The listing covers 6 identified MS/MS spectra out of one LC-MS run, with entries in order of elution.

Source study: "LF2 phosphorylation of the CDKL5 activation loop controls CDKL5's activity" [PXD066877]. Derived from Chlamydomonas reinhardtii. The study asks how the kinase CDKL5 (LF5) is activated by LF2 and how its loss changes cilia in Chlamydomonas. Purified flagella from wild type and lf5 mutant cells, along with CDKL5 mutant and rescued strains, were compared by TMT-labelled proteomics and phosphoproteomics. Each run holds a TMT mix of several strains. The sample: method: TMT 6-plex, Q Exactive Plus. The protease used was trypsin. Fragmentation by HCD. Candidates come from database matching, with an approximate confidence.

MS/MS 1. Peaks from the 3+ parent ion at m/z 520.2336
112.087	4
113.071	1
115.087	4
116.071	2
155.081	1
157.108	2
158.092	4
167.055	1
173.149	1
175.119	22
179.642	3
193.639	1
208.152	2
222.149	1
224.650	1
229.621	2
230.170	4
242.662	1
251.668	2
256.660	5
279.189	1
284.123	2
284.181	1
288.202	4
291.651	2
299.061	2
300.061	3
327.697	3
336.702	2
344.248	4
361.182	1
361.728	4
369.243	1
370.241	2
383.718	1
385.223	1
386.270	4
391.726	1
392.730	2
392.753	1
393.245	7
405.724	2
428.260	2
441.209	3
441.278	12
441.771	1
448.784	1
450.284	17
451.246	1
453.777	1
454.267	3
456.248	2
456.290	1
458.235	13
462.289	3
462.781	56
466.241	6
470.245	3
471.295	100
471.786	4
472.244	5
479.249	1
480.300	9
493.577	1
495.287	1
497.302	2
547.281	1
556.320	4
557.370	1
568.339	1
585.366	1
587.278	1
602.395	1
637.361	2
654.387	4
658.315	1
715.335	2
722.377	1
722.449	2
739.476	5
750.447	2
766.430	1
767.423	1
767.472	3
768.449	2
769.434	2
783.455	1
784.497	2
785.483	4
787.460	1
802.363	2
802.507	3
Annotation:
175.119 → y1
361.182 → y3
458.235 → y4
229.621 → y4^2
587.278 → y5
658.315 → y6
715.335 → y7
802.363 → y8
386.270 → b1
193.639 → b1^2
222.149 → b2^2
157.108 → y1-H2O
158.092 → y1-NH3
441.209 → y4-NH3
256.660 → b3-H3PO4^2
112.087 → R-NH3 immonium
230.170 → whole tag
Candidate peptides:
1) [+229.1629]-RGS[+79.9663]M[+15.9949]SGAEPGER (confidence 98%)
Formula: C55[13C]4H101N19[15N]O25PS
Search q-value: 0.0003

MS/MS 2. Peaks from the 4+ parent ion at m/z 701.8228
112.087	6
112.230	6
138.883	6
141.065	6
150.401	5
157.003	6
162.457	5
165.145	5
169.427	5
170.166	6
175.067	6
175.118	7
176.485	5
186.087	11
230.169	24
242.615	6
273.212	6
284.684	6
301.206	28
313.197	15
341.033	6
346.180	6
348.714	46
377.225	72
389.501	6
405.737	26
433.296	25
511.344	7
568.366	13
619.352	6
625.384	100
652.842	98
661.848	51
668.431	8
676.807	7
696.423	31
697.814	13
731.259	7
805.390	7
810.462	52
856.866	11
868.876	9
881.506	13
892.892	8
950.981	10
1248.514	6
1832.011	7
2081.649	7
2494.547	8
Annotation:
175.118 → y1
346.180 → y4
301.206 → b1
511.344 → b3
568.366 → b4
625.384 → b5
696.423 → b6
810.462 → b8
881.506 → b9
697.814 → y14-H3PO4^2
273.212 → a1
668.431 → a6
186.087 → int(GGA)
112.087 → R-NH3 immonium
230.169 → whole tag
Candidate peptides:
1) [+229.1629]-APLGGAGGAAGTSDGGGHDDERRS[+79.9663]GGGR (confidence 85%)
2) something unlisted (confidence 15%)
Formula: C104[13C]4H176N40[15N]O45P

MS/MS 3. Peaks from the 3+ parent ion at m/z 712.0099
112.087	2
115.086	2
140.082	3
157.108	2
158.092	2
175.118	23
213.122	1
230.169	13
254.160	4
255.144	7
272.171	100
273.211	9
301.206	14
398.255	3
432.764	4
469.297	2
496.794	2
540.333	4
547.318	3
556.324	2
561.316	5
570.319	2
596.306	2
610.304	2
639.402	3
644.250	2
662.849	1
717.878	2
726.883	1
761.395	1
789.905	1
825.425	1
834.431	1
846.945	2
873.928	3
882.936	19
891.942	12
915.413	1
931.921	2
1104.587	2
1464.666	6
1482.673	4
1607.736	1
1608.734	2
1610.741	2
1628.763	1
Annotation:
175.118 → y1
272.171 → y2
915.413 → y9
301.206 → b1
398.255 → b2
469.297 → b3
540.333 → b4
639.402 → b5
610.304 → b9^2
931.921 → b16^2
157.108 → y1-H2O
158.092 → y1-NH3
254.160 → y2-H2O
255.144 → y2-NH3
432.764 → b7-H3PO4^2
496.794 → b8-H3PO4^2
561.316 → b9-H3PO4^2
717.878 → b12-H3PO4^2
761.395 → b13-H3PO4^2
789.905 → b14-H3PO4^2
825.425 → b15-H3PO4^2
882.936 → b16-H3PO4^2
273.211 → a1
112.087 → R-NH3 immonium
230.169 → whole tag
Candidate peptides:
1) [+229.1629]-APAAVRS[+79.9663]QEPSESGADPR (confidence 99%)
Formula: C82[13C]4H142N26[15N]O34P

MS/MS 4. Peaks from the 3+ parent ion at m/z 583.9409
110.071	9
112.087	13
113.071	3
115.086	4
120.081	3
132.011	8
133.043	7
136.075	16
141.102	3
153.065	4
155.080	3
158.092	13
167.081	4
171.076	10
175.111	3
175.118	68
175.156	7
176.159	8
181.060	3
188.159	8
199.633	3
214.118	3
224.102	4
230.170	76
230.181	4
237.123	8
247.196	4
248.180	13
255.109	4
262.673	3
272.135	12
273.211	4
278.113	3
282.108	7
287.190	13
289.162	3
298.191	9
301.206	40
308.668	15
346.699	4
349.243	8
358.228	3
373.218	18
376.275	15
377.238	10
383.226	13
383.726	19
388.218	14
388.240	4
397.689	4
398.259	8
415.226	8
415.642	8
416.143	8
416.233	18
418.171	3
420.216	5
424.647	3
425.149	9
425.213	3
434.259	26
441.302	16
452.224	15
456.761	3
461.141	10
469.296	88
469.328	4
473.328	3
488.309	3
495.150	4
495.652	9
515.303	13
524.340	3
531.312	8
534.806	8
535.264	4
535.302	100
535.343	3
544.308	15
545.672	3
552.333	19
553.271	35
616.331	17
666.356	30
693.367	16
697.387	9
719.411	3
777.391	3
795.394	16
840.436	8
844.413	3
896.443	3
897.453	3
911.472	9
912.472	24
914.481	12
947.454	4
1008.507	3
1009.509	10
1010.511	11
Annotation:
175.118 → y1
289.162 → y2
452.224 → y3
553.271 → y4
666.356 → y5
795.394 → y6
896.443 → y7
301.206 → b1
398.259 → b2
469.296 → b3
616.331 → b4
158.092 → y1-NH3
272.135 → y2-NH3
535.264 → y4-H2O
777.391 → y6-H2O
552.333 → b4-CH4SO
273.211 → a1
441.302 → a3
112.087 → R-NH3 immonium
136.075 → Y immonium
230.170 → whole tag
897.453 → y7 13C
Candidate peptides:
1) [+229.1629]-APAM[+15.9949]AS[+79.9663]TELTYNR (confidence 90%)
2) [+229.1629]-APAM[+15.9949]AST[+79.9663]ELTYNR (confidence 10%)
Positional isomers that this scan does not fully resolve.
Formula: C68[13C]4H118N18[15N]O27PS
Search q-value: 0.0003

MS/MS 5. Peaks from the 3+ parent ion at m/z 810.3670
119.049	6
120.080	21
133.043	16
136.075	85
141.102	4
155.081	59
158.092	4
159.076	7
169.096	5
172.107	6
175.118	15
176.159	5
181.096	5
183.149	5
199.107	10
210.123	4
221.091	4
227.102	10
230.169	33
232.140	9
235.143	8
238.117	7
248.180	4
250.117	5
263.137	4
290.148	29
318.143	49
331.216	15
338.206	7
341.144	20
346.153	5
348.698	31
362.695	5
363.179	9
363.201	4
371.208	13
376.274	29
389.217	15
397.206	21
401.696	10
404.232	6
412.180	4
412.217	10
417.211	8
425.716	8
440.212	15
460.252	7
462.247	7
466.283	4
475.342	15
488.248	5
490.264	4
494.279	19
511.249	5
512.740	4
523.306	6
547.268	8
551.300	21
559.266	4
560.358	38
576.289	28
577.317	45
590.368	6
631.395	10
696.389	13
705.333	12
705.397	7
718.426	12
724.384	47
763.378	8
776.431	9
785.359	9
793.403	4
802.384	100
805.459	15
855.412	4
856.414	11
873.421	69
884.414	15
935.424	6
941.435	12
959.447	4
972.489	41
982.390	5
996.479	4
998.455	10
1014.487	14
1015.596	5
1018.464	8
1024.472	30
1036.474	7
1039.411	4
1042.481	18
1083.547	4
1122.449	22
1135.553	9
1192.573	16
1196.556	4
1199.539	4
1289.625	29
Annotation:
175.118 → y1
232.140 → y2
363.179 → y3
462.247 → y4
576.289 → y5
705.333 → y6
802.384 → y7
401.696 → y7^2
873.421 → y8
972.489 → y9
1135.553 → y10
1192.573 → y11
1289.625 → y12
331.216 → b1
494.279 → b2
982.390 → b5
1039.411 → b6
158.092 → y1-NH3
346.153 → y3-NH3
559.266 → y5-NH3
785.359 → y7-NH3
855.412 → y8-H2O
577.317 → b3-H3PO4
724.384 → b4-H3PO4
884.414 → b5-H3PO4
941.435 → b6-H3PO4
1042.481 → b7-H3PO4
1122.449 → b7-H2O
1196.556 → b9-H3PO4
466.283 → a2
141.102 → int(AP-CO)
155.081 → int(PG)
159.076 → int(GT)
169.096 → int(AP)
181.096 → int(TP-H2O)
199.107 → int(TP)
221.091 → int(GY)
227.102 → int(PE)
235.143 → int(YV-CO)
263.137 → int(YV)
318.143 → int(PGY)
341.144 → int(PEN)
397.206 → int(VAPE)
412.180 → int(APEN)
417.211 → int(PGYV)
440.212 → int(PENV)
488.248 → int(PGYVA)
120.080 → F immonium
133.043 → C(cam) immonium
136.075 → Y immonium
230.169 → whole tag
Candidate peptides:
1) [+229.1629]-TYT[+79.9663]FC[+57.0215]GTPGYVAPENVMGR (confidence 99%)
Formula: C101[13C]4H159N25[15N]O34PS2
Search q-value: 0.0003

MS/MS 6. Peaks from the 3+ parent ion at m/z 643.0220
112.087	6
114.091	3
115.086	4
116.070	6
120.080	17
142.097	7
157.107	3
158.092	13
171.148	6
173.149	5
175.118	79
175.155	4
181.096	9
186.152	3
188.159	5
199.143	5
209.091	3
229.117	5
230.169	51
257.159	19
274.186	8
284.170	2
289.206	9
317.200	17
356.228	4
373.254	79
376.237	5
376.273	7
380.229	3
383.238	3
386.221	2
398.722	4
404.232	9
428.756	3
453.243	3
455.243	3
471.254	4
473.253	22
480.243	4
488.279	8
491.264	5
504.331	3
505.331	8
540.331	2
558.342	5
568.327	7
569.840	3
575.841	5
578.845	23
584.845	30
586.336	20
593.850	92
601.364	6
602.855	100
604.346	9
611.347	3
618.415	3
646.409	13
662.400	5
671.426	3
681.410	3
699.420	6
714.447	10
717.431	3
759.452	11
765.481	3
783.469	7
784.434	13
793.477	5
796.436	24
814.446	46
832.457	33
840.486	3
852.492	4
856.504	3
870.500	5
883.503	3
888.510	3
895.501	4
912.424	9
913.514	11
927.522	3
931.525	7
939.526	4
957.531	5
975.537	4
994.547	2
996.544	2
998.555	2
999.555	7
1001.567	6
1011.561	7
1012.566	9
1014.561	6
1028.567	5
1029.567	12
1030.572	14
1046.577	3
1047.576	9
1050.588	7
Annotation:
376.273 → y1
504.331 → y2
662.400 → y4
759.452 → y5
380.229 → y5^2
856.504 → y6
428.756 → y6^2
646.409 → b3
793.477 → b4
114.091 → a1
618.415 → a3
765.481 → a4
120.080 → F immonium
230.169 → whole tag
Candidate peptides:
1) [+42.0106]-VFK[+229.1629]FPT[+79.9663]PPGTQK[+229.1629] (confidence 90%)
Formula: C83[13C]8H142N17[15N]2O24P
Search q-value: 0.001